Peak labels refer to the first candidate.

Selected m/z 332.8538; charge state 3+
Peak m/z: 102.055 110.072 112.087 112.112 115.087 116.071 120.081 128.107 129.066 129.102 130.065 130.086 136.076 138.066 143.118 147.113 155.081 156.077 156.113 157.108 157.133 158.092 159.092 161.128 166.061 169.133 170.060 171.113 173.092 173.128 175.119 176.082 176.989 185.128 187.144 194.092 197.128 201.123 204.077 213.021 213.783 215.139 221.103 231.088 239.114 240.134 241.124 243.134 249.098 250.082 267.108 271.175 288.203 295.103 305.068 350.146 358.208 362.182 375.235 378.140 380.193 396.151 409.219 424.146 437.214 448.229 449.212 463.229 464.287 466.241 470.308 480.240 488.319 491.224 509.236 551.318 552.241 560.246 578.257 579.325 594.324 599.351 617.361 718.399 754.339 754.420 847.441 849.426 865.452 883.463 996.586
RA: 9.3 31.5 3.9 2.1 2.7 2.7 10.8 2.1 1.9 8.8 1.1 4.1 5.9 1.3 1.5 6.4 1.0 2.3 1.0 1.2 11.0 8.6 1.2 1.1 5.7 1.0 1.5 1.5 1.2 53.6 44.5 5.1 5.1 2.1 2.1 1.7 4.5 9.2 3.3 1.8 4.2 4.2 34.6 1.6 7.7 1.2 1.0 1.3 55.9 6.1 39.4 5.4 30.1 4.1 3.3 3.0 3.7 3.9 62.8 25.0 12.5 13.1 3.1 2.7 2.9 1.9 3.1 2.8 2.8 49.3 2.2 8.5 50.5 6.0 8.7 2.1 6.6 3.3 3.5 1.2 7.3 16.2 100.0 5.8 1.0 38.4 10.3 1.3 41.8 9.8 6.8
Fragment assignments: y1 +R (175.12) | y2 +L (288.20) | y3 +S (375.24) | y4 +L (488.32) | y5 +E (617.36) | y6 +H (754.42) | y7 +E (883.46) | b2 +IE (243.13) | b3 +H (380.19) | b4 +E (509.24) | y1-H2O (157.11) | y1-NH3 (158.09) | y2-NH3 (271.18) | y3-NH3 (358.21) | y4-H2O (470.31) | y5-H2O (599.35) | y7-H2O (865.45) | b3-H2O (362.18) | b4-H2O (491.22) | a2 (215.14) | int LS-CO (173.13) | int LS (201.12) | int EH-CO (239.11) | int EH-H2O (249.10) | int EH (267.11) | int EHE-H2O (378.14) | int EHE (396.15) | Imm-E (102.06) | Imm-H (110.07) | Imm-R-NH3 (112.09)
Rank 1: IEHELSLR
Confidence: 99%
Other candidates: none
Modifications: none
Monoisotopic mass: 995.5400 Da
Precursor mass error: -0.4 ppm
Intensity explained: 71%
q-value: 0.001
Observed mass: 995.540 Da
Stretches of unproven order: none

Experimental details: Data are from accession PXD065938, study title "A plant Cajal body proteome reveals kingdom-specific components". The sample analysed here came from Nicotiana benthamiana. Recorded for this sample: material: leaf; extract: streptavidin-enriched biotinylated proteins; treatment: biotin labelling; method: Q Exactive HF, top7; pooled peak list. Protease: trypsin. The software merged each recognised isotope cluster into one peak at charge 1.